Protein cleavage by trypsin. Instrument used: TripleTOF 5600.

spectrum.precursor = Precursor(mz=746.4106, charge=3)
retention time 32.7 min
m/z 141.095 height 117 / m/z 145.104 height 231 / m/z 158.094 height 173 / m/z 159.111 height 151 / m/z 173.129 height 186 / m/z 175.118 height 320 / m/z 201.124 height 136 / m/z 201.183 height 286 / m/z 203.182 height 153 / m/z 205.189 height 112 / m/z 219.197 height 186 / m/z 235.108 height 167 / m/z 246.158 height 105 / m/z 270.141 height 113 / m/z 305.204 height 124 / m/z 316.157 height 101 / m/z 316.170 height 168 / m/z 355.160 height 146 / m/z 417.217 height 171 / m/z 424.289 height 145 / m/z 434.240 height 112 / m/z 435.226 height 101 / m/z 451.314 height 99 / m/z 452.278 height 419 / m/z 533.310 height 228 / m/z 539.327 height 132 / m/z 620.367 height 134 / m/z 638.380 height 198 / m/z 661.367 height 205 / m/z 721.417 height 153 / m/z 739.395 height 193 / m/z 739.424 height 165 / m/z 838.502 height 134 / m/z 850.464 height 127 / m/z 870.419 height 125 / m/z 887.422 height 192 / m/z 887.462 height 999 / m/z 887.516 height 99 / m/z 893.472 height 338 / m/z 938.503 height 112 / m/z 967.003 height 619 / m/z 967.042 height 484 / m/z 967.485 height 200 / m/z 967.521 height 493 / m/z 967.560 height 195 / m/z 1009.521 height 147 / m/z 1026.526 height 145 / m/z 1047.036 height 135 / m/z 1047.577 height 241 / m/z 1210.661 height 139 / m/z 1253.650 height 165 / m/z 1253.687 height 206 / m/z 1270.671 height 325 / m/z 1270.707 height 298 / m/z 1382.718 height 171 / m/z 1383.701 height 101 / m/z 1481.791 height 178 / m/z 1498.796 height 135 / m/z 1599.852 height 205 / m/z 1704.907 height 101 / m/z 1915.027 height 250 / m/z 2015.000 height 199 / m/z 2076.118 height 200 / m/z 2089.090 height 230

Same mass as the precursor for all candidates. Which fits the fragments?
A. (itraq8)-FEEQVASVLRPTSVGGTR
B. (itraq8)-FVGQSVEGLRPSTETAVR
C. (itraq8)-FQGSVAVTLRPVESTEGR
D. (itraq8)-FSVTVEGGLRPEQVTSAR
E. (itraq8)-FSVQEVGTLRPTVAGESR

(itraq8)-FSVTVEGGLRPEQVTSAR, candidate D.

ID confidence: 0.99
Assigned peaks: y1 = 175.12, y2 = 246.16, y4 = 434.24, y5 = 533.31, y6 = 661.37, y8 = 887.46, y12 = 1270.67, y14 = 1498.80, y15 = 1599.85, y17^2+ = 893.47, b1 = 452.28, b3 = 638.38, b4 = 739.42, b5 = 838.50, b6 = 967.52, b13 = 1704.91, y1-NH3 = 158.09, y3-NH3 = 316.16, y4-NH3 = 417.22, y8-NH3 = 870.42, y8-H2O^2+ = 435.23, y9-NH3 = 1026.53, y12-NH3 = 1253.65, y13-NH3 = 1382.72, y14-NH3 = 1481.79, b3-H2O = 620.37, b4-H2O = 721.42, a1 = 424.29, int VT-CO = 173.13, int VT = 201.12, int PEQ = 355.16